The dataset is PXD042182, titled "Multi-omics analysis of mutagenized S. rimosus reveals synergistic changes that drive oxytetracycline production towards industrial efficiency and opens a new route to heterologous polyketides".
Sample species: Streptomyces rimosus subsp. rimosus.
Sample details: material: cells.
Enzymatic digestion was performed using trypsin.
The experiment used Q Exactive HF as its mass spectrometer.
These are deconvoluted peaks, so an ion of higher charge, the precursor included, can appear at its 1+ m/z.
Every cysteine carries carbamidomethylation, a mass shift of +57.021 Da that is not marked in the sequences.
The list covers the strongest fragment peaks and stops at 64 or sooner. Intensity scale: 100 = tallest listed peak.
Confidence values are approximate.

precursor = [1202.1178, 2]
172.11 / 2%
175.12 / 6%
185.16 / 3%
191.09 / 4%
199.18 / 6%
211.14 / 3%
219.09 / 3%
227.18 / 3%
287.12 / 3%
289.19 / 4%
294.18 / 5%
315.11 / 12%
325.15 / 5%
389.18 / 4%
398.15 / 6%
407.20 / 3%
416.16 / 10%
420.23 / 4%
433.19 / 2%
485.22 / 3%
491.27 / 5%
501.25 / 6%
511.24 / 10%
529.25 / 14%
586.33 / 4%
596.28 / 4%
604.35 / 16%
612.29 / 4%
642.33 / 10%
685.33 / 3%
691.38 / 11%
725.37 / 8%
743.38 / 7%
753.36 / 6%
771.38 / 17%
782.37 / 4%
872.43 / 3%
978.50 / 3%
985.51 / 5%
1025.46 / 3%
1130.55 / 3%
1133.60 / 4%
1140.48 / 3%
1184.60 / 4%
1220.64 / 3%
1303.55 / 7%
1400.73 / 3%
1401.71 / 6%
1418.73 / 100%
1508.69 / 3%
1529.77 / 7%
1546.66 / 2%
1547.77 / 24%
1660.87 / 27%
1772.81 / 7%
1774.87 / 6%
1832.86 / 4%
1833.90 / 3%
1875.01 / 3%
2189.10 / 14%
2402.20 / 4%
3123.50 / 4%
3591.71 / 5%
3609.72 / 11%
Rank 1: LTPGCTILEPTSGNTGISLAMAAK
Estimated confidence: almost certain
Modifications: only the fixed ones; Monoisotopic mass: 2402.2185 Da; Precursor mass error: +1.0 ppm; Backbone bonds with an ion: 12 of 23; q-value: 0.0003; Protein: O-phosphoserine sulfhydrylase (cysM, A0ABY3Z5F4); Location: 60-83; Measured neutral mass: 2402.221 Da; Order not shown by the fragments: L1-T2, P3-C5, T6-I7, P10-T11, G13-I17, A22-K24
Fragment matches: {"int IL-CO": 199.18, "int IL": 227.18, "y3": 289.19, "b3-H2O": 294.18, "int PGC": 315.11, "int TPGC": 416.16, "y4": 420.23, "y5": 491.27, "a5": 501.25, "b5-H2O": 511.24, "b5": 529.25, "y6": 604.35, "b6-H2O": 612.29, "int PGCTIL": 642.33, "y7": 691.38, "b7-H2O": 725.37, "b7": 743.38, "b9": 985.51, "y12": 1133.60, "y13": 1220.64, "y15-H2O": 1400.73, "y15-NH3": 1401.71, "y15": 1418.73, "y16-H2O": 1529.77, "y16": 1547.77, "y17": 1660.87, "y19": 1875.01, "y22": 2189.10}